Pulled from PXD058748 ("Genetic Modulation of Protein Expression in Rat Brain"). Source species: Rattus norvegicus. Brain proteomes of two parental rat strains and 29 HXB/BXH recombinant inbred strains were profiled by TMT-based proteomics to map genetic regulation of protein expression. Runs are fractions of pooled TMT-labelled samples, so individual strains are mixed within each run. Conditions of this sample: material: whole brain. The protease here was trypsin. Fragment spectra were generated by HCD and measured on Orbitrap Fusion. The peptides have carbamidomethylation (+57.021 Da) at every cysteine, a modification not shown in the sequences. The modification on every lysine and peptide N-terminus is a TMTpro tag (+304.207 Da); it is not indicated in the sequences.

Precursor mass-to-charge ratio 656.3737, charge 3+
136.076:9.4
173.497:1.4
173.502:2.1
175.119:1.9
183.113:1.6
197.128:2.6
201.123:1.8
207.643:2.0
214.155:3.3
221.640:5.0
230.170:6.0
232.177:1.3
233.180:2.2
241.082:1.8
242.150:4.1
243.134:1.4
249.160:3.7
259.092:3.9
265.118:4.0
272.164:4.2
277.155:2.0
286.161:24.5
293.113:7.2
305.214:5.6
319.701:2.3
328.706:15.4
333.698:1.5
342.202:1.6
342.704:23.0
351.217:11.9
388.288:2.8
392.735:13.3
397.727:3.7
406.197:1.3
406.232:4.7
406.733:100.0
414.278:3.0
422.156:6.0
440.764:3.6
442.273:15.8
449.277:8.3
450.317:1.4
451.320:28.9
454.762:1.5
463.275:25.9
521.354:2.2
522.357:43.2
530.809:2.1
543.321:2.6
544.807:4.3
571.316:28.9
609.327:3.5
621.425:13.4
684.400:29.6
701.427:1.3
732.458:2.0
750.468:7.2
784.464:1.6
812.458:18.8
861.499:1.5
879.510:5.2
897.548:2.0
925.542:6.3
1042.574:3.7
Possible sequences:
#1 HEIQIYEEVAK [99%]
Calculated mass: 1966.1021 Da; Bond coverage: 10 of 10; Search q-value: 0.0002; From protein: Protein associated with LIN7 2, MAGUK p55 family member (Pals2, B5DFE0); Species: Rattus norvegicus; Measured neutral mass: 1966.099 Da
Explained peaks: [(451.320, "y1+"), (522.357, "y2+"), (621.425, "y3+"), (750.468, "y4+"), (879.510, "y5+"), (1042.574, "y6+"), (442.273, "b1+"), (221.640, "b1++"), (571.316, "b2+"), (286.161, "b2++"), (684.400, "b3+"), (342.704, "b3++"), (812.458, "b4+"), (406.733, "b4++"), (925.542, "b5+"), (463.275, "b5++"), (544.807, "b6++"), (609.327, "b7++"), (732.458, "y4-H2O+"), (861.499, "y5-H2O+"), (277.155, "b2-H2O++"), (333.698, "b3-H2O++"), (397.727, "b4-H2O++"), (454.762, "b5-NH3++"), (414.278, "a1+"), (543.321, "a2+"), (784.464, "a4+"), (897.548, "a5+"), (214.155, "int IQ-CO"), (241.082, "int EE-H2O"), (242.150, "int IQ"), (243.134, "int EI"), (259.092, "int EE"), (265.118, "int YE-CO"), (293.113, "int YE"), (406.197, "int IYE"), (422.156, "int YEE"), (136.076, "imm Y"), (305.214, "cleaved tag")]